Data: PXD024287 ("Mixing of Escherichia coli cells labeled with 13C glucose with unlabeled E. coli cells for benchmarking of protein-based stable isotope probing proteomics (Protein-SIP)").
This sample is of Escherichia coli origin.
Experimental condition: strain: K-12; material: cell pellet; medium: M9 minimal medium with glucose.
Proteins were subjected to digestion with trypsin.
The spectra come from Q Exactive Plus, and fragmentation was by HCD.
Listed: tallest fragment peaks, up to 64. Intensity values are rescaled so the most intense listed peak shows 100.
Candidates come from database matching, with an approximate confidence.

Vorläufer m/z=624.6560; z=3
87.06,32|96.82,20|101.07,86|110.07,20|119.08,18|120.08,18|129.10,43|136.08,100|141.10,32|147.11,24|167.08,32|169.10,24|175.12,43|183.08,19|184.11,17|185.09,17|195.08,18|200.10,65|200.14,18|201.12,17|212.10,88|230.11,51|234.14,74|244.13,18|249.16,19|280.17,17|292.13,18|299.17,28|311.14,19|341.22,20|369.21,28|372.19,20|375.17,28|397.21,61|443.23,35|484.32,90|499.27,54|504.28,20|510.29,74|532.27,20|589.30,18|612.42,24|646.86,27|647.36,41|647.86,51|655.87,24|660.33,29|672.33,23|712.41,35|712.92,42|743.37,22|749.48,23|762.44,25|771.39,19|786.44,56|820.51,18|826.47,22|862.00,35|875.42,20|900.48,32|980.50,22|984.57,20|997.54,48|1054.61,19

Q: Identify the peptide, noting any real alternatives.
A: APSLYQTNPNYILYSK
Reliability: 99%
Competing matches: n/a

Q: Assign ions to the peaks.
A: Imm-N 87.06, Imm-Q 101.07, y1-H2O 129.10, Imm-Y 136.08, a2 141.10, y1 147.11, b2 169.10, y2 234.14, a4 341.22, b4 369.21, internal PNY 375.17, y3 397.21, y8^2 499.27, y4 510.29, b5 532.27, internal PSLYQ 589.30, b6 660.33, b7-H2O 743.37, y6 786.44, b8 875.42, y7 900.48, y8-NH3 980.50, y8 997.54

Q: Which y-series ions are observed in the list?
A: y1, y2, y3, y4, y6, y7 and y8.